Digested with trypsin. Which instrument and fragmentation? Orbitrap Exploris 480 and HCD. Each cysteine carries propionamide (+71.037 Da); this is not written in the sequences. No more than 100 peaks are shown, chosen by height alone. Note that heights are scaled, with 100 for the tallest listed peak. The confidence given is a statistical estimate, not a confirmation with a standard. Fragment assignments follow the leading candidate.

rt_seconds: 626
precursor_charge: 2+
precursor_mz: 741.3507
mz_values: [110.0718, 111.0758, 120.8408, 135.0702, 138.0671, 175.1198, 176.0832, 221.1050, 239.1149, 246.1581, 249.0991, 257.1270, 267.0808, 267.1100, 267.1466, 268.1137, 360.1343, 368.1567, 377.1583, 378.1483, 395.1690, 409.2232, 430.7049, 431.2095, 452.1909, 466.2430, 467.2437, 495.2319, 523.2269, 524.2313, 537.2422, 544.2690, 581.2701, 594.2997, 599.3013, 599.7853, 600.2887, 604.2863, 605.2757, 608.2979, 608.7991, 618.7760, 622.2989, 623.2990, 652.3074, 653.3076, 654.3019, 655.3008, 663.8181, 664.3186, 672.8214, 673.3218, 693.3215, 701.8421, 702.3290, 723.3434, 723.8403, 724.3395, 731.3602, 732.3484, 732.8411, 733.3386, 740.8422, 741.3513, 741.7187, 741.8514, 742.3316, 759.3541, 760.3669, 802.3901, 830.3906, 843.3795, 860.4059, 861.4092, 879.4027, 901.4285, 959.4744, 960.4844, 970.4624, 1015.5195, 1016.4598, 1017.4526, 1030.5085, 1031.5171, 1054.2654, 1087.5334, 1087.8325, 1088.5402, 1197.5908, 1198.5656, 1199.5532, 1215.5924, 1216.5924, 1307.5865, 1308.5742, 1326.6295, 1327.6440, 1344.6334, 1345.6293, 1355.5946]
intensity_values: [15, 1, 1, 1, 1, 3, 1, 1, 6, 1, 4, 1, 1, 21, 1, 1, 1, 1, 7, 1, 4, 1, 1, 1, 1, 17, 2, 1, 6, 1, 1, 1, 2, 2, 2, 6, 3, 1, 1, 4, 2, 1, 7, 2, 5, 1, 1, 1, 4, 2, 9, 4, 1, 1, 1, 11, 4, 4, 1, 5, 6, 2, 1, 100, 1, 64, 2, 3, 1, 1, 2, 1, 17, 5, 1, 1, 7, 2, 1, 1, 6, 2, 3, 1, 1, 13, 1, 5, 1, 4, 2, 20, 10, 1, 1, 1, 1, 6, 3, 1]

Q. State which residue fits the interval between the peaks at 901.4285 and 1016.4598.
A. Between the peaks lies a gap of 115.0313, matching aspartate (D), for which the residue mass is 115.0269.

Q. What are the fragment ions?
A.
H immonium	110.0718
H immonium 13C	111.0758
y1+	175.1198
a2+	239.1149
y2+	246.1581
b2-H2O+	249.0991
QGA internal	257.1270
b2+	267.1100
b2+ 13C	268.1137
b3-H2O+	377.1583
b3+	395.1690
y3+	409.2232
y8++	430.7049
y8++ 13C	431.2095
b4+	452.1909
y4+	466.2430
y4+ 13C	467.2437
a5+	495.2319
b5+	523.2269
b5+ 13C	524.2313
b11++	537.2422
y11++	544.2690
y5+	581.2701
a6+	594.2997
y12-H2O++	599.3013
y12-NH3++	599.7853
y12-NH3++ 13C	600.2887
b6-H2O+	604.2863
b6-NH3+	605.2757
y12++	608.2979
y12++ 13C	608.7991
b12++	618.7760
b6+	622.2989
b6+ 13C	623.2990
y6+	652.3074
y6+ 13C	653.3076
b13++	654.3019
y13-H2O++	663.8181
y13-H2O++ 13C	664.3186
y13++	672.8214
y13++ 13C	673.3218
y7+	723.3434
a7+	731.3602
precursor-H2O++	732.3484
precursor-NH3++	732.8411
precursor-NH3++ 13C	733.3386
precursor++	741.3513
precursor++ 13C	741.8514
b7+	759.3541
b8+	830.3906
y8-NH3+	843.3795
y8+	860.4059
y8+ 13C	861.4092
b9+	901.4285
y9+	959.4744
y9+ 13C	960.4844
b10+	1016.4598
y10+	1030.5085
y10+ 13C	1031.5171
y11+	1087.5334
y11+ 13C	1088.5402
y12-H2O+	1197.5908
y12-NH3+	1198.5656
y12+	1215.5924
y12+ 13C	1216.5924
b13+	1307.5865
y13-H2O+	1326.6295
y13-H2O+ 13C	1327.6440
y13+	1344.6334
y13+ 13C	1345.6293

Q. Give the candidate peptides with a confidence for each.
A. HEQGAVHAADGYAR 0.99